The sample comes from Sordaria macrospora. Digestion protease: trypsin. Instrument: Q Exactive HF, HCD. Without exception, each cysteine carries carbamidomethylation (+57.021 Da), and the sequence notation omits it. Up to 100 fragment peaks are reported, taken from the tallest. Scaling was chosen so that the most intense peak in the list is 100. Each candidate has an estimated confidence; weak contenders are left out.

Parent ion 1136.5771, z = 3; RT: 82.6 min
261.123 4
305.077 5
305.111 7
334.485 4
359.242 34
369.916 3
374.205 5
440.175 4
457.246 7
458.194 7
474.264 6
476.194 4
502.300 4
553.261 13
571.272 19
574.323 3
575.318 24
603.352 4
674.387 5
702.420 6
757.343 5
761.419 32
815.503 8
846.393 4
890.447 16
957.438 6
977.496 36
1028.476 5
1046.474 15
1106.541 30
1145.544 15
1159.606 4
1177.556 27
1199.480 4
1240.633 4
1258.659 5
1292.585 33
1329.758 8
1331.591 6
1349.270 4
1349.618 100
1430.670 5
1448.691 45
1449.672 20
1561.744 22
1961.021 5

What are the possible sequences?
ATESSIWAEAVKPYLTVIVGDAESESVTDALR [99%]

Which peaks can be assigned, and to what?
261.123: int PY, 359.242: y3, 374.205: int PYL, 457.246: y4-NH3, 458.194: b5-H2O, 474.264: y4, 476.194: b5, 502.300: int KPYL, 571.272: b6-H2O, 574.323: int PYLTV, 575.318: y5, 674.387: y6, 757.343: b7-H2O, 761.419: y7, 846.393: b8, 890.447: y8, 957.438: b9-H2O, 977.496: y9, 1028.476: b10-H2O, 1046.474: b10, 1106.541: y10, 1145.544: b11, 1177.556: y11, 1292.585: y12, 1331.591: y13-H2O, 1349.618: y13, 1430.670: y14-H2O, 1448.691: y14, 1561.744: y15

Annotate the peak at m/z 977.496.
What appears at m/z 977.496 is y9, namely the last 9 residues (SESVTDALR), charge 1+.

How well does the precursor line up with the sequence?
Against the calculated m/z of 1136.5787, the error is -1.4 ppm.